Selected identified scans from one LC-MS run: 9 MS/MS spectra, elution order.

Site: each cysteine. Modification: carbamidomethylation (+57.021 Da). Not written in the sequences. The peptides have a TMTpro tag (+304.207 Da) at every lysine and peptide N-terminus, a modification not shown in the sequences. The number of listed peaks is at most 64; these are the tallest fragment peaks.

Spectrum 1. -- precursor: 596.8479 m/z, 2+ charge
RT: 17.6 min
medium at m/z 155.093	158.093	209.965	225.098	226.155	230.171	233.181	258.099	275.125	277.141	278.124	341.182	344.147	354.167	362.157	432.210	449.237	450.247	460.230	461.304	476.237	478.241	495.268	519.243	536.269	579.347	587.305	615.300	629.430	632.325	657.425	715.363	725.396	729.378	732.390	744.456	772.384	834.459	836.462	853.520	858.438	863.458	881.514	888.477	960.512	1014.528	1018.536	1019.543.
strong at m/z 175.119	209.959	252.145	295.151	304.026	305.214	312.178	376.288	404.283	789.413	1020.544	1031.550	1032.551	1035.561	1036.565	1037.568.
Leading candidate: VGPVSHHR
Estimated confidence: secure
Peak annotations:
- 158.09: y1-NH3
- 175.12: y1
- 295.15: y2-NH3
- 305.21: intact tag
- 312.18: y2
- 341.18: internal-GPVS
- 344.15: internal-SHH-H2O
- 362.16: internal-SHH
- 376.29: a1
- 404.28: b1
- 432.21: y3-NH3
- 449.24: y3
- 461.30: b2
- 519.24: y4-NH3
- 536.27: y4
- 629.43: a4
- 657.43: b4
- 715.36: y6-NH3
- 732.39: y6
- 744.46: b5
- 772.38: y7-NH3
- 789.41: y7
- 853.52: a6
- 881.51: b6

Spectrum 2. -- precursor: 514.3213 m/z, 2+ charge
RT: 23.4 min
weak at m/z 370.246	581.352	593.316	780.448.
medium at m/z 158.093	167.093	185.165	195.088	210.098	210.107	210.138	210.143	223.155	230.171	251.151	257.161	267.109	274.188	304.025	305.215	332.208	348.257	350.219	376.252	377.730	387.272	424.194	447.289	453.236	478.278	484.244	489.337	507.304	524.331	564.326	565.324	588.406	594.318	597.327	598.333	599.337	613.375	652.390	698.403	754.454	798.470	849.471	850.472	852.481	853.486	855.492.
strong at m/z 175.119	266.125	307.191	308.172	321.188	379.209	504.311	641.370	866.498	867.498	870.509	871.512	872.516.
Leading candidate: AAGHLVR
Estimated confidence: secure
Peak annotations:
- 158.09: y1-NH3
- 175.12: y1
- 257.16: y2-NH3
- 266.13: internal-AGH
- 274.19: y2
- 305.22: intact tag
- 308.17: internal-GHL
- 321.19: b4 2+
- 348.26: a1
- 350.22: internal-HLV
- 370.25: y3-NH3
- 376.25: b1
- 377.73: b5 2+
- 379.21: internal-AGHL
- 387.27: y3
- 447.29: b2
- 504.31: b3
- 507.30: y4-NH3
- 524.33: y4
- 564.33: y5-NH3
- 581.35: y5
- 613.38: a4
- 641.37: b4
- 652.39: y6
- 754.45: b5

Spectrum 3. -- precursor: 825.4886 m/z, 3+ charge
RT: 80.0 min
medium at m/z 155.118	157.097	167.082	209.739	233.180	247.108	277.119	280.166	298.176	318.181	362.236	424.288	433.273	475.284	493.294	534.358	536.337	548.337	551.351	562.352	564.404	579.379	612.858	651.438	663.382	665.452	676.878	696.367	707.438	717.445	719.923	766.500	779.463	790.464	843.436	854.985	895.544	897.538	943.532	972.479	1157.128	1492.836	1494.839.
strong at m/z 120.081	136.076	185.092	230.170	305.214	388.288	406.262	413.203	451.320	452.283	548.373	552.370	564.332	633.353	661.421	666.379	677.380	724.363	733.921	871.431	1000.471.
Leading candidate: QKTEEELLETTLK
Estimated confidence: secure
Peak annotations:
- 305.21: intact tag
- 424.29: b2-H2O 2+
- 433.27: b1
- 451.32: y1
- 548.34: b4 2+
- 564.40: y2
- 612.86: b5 2+
- 665.45: y3
- 677.38: b6 2+
- 733.92: b7 2+
- 766.50: y4
- 790.46: b8 2+
- 854.99: b9 2+
- 895.54: y5

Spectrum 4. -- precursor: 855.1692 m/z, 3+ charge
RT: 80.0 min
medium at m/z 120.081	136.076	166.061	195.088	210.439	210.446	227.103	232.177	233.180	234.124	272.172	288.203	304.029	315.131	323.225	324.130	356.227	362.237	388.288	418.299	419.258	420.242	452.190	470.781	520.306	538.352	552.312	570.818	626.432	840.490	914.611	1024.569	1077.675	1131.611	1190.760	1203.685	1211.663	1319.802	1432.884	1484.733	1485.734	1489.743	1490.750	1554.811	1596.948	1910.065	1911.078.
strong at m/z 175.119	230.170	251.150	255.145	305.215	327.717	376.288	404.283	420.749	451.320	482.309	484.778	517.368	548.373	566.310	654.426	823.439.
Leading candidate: VLHGEQYLELYKPLPR
Estimated confidence: secure
Peak annotations:
- 136.08: immonium Y
- 175.12: y1
- 195.09: internal-HG
- 251.15: internal-LH
- 255.15: y2-NH3
- 272.17: y2
- 305.22: intact tag
- 315.13: internal-GEQ
- 324.13: internal-HGE
- 327.72: b3 2+
- 356.23: b4 2+
- 376.29: a1
- 404.28: b1
- 420.75: b5 2+
- 452.19: internal-HGEQ
- 482.31: y4
- 484.78: b6 2+
- 517.37: b2
- 566.31: b7 2+
- 626.43: a3
- 654.43: b3
- 840.49: b5
- 914.61: y5
- 1077.68: y6
- 1131.61: b7
- 1190.76: y7
- 1319.80: y8
- 1432.88: y9
- 1910.07: y13
- 1911.08: y13 isotope

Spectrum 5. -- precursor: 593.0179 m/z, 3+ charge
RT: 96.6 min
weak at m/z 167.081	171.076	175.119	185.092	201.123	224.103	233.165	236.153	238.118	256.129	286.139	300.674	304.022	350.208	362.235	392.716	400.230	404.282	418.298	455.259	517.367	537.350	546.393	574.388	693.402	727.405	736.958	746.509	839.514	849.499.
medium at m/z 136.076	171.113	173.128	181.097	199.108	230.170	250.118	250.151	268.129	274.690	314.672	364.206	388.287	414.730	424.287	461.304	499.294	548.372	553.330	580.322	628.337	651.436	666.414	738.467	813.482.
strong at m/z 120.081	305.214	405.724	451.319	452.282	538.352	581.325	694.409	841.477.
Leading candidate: FEIFPTSISK
Estimated confidence: secure
Peak annotations:
- 120.08: immonium F
- 171.11: internal-PT-CO
- 173.13: internal-SI-CO
- 181.10: internal-PT-H2O
- 199.11: internal-PT
- 201.12: internal-SI
- 268.13: internal-PTS-H2O
- 286.14: internal-PTS
- 305.21: intact tag
- 424.29: a1
- 451.32: y1
- 452.28: b1
- 538.35: y2
- 553.33: a2
- 581.33: b2
- 651.44: y3
- 666.41: a3
- 694.41: b3
- 738.47: y4
- 813.48: a4
- 839.51: y5
- 841.48: b4

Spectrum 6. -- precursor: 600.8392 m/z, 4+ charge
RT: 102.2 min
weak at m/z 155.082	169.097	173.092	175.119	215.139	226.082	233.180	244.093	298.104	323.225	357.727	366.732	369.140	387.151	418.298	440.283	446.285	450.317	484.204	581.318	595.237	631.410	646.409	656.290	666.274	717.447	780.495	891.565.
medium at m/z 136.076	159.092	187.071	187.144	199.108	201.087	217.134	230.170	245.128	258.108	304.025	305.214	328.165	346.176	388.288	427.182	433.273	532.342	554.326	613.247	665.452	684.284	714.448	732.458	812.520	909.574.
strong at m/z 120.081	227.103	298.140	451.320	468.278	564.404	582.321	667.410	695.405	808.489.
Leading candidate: YNILPEAEGEAPFTLK
Estimated confidence: secure
Peak annotations:
- 120.08: immonium F
- 136.08: immonium Y
- 169.10: internal-AP
- 173.09: internal-EA-CO
- 187.07: internal-EG
- 187.14: internal-TL-CO
- 199.11: internal-PE-CO
- 201.09: internal-EA
- 215.14: internal-TL
- 217.13: internal-PF-CO
- 227.10: internal-PE
- 245.13: internal-PF
- 258.11: internal-AEG
- 298.14: internal-PEA
- 305.21: intact tag
- 328.17: internal-PFT-H2O
- 346.18: internal-PFT
- 387.15: internal-EAEG
- 427.18: internal-PEAE
- 440.28: a1
- 446.29: y5-H2O 2+
- 451.32: y1
- 468.28: b1
- 484.20: internal-PEAEG
- 554.33: a2
- 564.40: y2
- 582.32: b2
- 613.25: internal-PEAEGE
- 665.45: y3
- 667.41: a3
- 695.41: b3
- 780.50: a4
- 808.49: b4
- 812.52: y4
- 891.57: y5-H2O
- 909.57: y5

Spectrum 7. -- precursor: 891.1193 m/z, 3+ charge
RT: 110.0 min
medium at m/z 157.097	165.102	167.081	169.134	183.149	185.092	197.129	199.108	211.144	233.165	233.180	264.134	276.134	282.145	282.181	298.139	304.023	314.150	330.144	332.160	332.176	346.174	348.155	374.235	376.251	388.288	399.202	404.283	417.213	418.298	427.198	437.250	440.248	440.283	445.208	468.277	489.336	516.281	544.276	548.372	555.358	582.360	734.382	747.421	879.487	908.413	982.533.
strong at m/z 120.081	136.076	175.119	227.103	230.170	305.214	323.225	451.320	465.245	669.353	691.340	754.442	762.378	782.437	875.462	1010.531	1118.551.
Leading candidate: YSGGLPMPPSYVPIAMSELSDR
Estimated confidence: probable
Peak annotations:
- 136.08: immonium Y
- 175.12: y1
- 264.13: internal-PPS-H2O
- 282.15: internal-PPS
- 282.18: internal-PIA
- 305.21: intact tag
- 330.14: internal-PSY-H2O
- 348.16: internal-PSY
- 440.28: a1
- 445.21: internal-PPSY
- 468.28: b1
- 544.28: internal-PPSYV
- 669.35: b4
- 754.44: a5
- 782.44: b5
- 879.49: b6
- 908.41: y8
- 982.53: a7
- 1010.53: b7
- 1118.55: y10

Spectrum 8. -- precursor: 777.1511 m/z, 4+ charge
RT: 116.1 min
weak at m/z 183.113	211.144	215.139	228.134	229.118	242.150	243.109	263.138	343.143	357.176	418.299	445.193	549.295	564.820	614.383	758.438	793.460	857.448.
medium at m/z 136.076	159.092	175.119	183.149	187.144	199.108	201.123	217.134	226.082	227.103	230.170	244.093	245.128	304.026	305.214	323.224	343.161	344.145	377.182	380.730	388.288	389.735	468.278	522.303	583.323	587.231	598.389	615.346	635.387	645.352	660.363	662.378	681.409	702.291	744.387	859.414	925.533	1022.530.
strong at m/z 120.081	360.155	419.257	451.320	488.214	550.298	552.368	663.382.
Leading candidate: NMIPFDQMTIDDLNEVFPETK
Estimated confidence: probable
Peak annotations:
- 120.08: immonium F
- 183.15: internal-IP-CO
- 187.14: internal-TI-CO
- 199.11: internal-PE-CO
- 201.12: internal-ID-CO
- 211.14: internal-IP
- 215.14: internal-TI
- 217.13: internal-PF-CO
- 227.10: internal-PE
- 228.13: internal-LN
- 229.12: internal-ID
- 244.09: internal-DQ
- 245.13: internal-PF
- 305.21: intact tag
- 343.16: internal-DLN
- 344.15: internal-IDD
- 357.18: internal-LNE
- 360.16: internal-PFD
- 380.73: y4-H2O 2+
- 389.74: y4 2+
- 419.26: b1
- 445.19: internal-TIDD
- 451.32: y1
- 488.21: internal-PFDQ
- 522.30: a2
- 550.30: b2
- 552.37: y2
- 635.39: a3
- 663.38: b3
- 681.41: y3
- 925.53: y5
- 1022.53: b6

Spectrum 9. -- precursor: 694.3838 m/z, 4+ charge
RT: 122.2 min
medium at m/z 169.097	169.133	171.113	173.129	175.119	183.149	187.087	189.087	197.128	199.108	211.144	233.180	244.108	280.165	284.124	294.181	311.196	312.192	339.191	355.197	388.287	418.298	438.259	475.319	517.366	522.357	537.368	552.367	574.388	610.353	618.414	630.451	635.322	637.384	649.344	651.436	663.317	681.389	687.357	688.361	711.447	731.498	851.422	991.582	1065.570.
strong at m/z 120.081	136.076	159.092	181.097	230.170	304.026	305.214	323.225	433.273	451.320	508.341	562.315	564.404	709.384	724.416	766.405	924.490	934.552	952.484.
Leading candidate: QEFGWIIPTLMGYPLSEGK
Estimated confidence: secure
Peak annotations:
- 120.08: immonium F
- 136.08: immonium Y
- 159.09: immonium W
- 171.11: internal-PT-CO
- 181.10: internal-PT-H2O
- 183.15: internal-IP-CO
- 199.11: internal-PT
- 211.14: internal-IP
- 244.11: internal-GW
- 294.18: internal-IPT-H2O
- 305.21: intact tag
- 312.19: internal-IPT
- 433.27: b1
- 451.32: y1
- 508.34: y2
- 562.32: b2
- 637.38: y3
- 663.32: internal-PTLMGY
- 681.39: a3
- 709.38: b3
- 724.42: y4
- 766.41: b4
- 924.49: a5
- 934.55: y6
- 952.48: b5
- 1065.57: b6

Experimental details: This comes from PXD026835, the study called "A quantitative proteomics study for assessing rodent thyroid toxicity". Species: Rattus norvegicus. Tissue lysed in RIPA buffer with inhibitors; SP3 digestion with trypsin; TMTpro 16-plex labelling; two fractions; nano-LC (UltiMate 3000, NanoMate ESI) on Q Exactive HF, top-15 data-dependent acquisition. Conditions of this sample: strain: Wistar (RjHan:WI), male; material: liver; fraction: 1. Enzyme: trypsin. Spectra were recorded on Q Exactive HF using HCD fragmentation.